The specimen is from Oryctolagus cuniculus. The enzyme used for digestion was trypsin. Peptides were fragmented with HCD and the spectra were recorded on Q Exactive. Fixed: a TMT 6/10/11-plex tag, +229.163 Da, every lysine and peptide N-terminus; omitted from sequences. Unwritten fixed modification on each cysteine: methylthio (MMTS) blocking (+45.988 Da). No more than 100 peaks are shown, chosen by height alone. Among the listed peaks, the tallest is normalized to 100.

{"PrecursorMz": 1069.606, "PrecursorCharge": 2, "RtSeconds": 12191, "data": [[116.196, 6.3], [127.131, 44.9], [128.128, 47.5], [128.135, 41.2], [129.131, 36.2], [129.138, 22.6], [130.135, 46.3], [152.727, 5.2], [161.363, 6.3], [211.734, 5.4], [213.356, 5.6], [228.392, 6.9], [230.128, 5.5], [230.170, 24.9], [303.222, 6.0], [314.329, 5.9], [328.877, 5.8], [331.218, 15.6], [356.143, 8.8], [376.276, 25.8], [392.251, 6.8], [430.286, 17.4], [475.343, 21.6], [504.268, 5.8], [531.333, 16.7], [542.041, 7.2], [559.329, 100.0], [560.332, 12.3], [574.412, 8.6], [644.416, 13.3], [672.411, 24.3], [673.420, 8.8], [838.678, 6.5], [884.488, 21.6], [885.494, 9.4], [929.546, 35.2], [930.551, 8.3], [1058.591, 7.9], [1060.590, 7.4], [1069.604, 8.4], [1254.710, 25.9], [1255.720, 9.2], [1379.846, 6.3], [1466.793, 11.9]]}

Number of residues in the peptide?
Its length is 15 residues.

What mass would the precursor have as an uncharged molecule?
Mass (neutral) 2137.197 Da, computed as (m/z − 1.00728) × 2.

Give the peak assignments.
y1 +K at 376.28, y2 +V at 475.34, y3 +V at 574.41, y6 +PEE at 929.55, y7 +E at 1058.59, y9 +PV at 1254.71, y11 +PD at 1466.79, b1 +T at 331.22, b2 +V at 430.29, b3 +E at 559.33, b4 +I at 672.41, b6 +PD at 884.49, a1 at 303.22, a3 at 531.33, a4 at 644.42, parent-H2O 2+ at 1060.59, parent 2+ at 1069.60, internal-EPE at 356.14, whole tag at 230.17, reporter ion at 127.13, reporter ion at 128.13, reporter ion at 128.14, reporter ion at 129.13, reporter ion at 129.14, reporter ion at 130.14, b3 M+1 at 560.33, b4 M+1 at 673.42, b6 M+1 at 885.49, y6 M+1 at 930.55, y9 M+1 at 1255.72

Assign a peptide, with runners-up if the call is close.
TVEIPDPVEPEEVVK
Reliability: firm

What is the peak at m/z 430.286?
The signal at m/z 430.286 corresponds to b2, namely the first 2 residues (TV), charge 1+.

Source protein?
Protein-glutamine gamma-glutamyltransferase 2 (TGM2, A0A5F9DRZ3), residues 787 to 801.

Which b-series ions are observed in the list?
b1, b2, b3, b4 and b6.